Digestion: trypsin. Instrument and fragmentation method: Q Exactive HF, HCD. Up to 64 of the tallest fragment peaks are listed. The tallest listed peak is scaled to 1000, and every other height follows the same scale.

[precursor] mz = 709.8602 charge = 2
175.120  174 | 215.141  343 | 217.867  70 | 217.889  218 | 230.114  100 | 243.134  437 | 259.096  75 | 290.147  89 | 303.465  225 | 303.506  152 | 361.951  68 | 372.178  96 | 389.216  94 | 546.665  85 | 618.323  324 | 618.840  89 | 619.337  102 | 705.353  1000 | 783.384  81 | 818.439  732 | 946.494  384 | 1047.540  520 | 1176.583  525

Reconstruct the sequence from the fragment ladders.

From precursor m/z 709.8602 and charge 2+, the neutral mass comes to 1417.706 Da.

Reading the y ions from the C-terminus, with water plus a proton (19.018) as the start:
y1 175.120: +156.102 = R
y2 290.147: +115.027 = D
y3 389.216: +99.069 = V
y5 618.323: +229.107 = a gap that may be Q + T (this step gives no order)
y6 705.353: +87.030 = S
y7 818.439: +113.086 = L/I
y8 946.494: +128.055 = Q
y9 1047.540: +101.046 = T
y10 1176.583: +129.043 = E
The whole peptide (MH+) lies 242.13 above the last y ion, matching a gap that may be E + L/I, or K + N (this step gives no order)

b ladder, read from the N-terminal end, beginning with a proton (1.007):
b2 243.134: +242.127 = a gap that may be E + L/I, or K + N (this step gives no order)
b3 372.178: +129.044 = E

From these steps alone: [242.127 Da]ETQLS[229.107 Da]VDR. L is written for L/I.

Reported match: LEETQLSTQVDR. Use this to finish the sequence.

The gap of 242.127 is LE, calculated 242.127.
The gap of 229.107 is TQ, calculated 229.106.
Calculated mass 1417.705 Da; observed 1417.706 Da.

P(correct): 0.99
Annotated peaks: 175.120 = y1 | 215.141 = a2 | 230.114 = internal TQ | 243.134 = b2 | 290.147 = y2 | 372.178 = b3 | 389.216 = y3 | 618.323 = y5 | 705.353 = y6 | 783.384 = b7-H2O | 818.439 = y7 | 946.494 = y8 | 1047.540 = y9 | 1176.583 = y10